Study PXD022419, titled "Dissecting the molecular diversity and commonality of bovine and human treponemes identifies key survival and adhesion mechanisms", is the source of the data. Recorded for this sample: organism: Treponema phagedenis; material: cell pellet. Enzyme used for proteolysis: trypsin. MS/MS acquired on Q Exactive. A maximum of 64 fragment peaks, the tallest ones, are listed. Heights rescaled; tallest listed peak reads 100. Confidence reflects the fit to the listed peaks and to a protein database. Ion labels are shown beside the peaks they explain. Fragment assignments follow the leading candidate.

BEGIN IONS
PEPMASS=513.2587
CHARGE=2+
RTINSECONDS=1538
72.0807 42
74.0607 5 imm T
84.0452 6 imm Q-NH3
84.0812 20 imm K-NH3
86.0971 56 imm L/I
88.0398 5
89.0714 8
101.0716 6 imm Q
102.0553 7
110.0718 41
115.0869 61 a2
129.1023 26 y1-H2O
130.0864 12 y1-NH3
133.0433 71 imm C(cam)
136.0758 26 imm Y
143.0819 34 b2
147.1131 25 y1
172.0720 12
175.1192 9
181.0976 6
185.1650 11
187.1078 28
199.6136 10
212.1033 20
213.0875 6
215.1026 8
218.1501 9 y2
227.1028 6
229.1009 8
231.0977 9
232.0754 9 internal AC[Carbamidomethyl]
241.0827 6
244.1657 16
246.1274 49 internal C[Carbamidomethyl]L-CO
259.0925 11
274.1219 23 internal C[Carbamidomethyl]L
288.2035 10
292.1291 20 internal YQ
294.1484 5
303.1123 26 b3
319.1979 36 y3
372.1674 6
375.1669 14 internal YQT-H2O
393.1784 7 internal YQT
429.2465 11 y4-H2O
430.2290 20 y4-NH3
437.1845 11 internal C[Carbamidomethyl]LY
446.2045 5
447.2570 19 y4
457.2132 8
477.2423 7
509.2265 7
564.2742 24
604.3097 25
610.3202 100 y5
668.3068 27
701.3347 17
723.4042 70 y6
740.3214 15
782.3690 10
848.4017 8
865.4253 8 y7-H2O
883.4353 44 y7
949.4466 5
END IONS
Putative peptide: AAC[Carbamidomethyl]LYQTAK
Estimated confidence: 99%
Also possible: -
Modified residues: carbamidomethylation on C3
Molecular formula: C44H72N12O14S
Theoretical neutral mass: 1024.5012 Da
Precursor mass error: +1.6 ppm
Explained intensity: 65%
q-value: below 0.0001
Protein: Diaminopropionate ammonia-lyase (ygeX, A0A0B7GRS5)
Protein positions: 264-272
Neutral mass: 1024.503 Da
Further peaks fit a co-eluting peptide: DVM[Oxidation]PETFHSSNTR (3+), giving y1 (175.1192), b2 (215.1026), y4 (477.2423), y5 (564.2742), y6 (701.3347), y7 (848.4017), y8 (949.4466)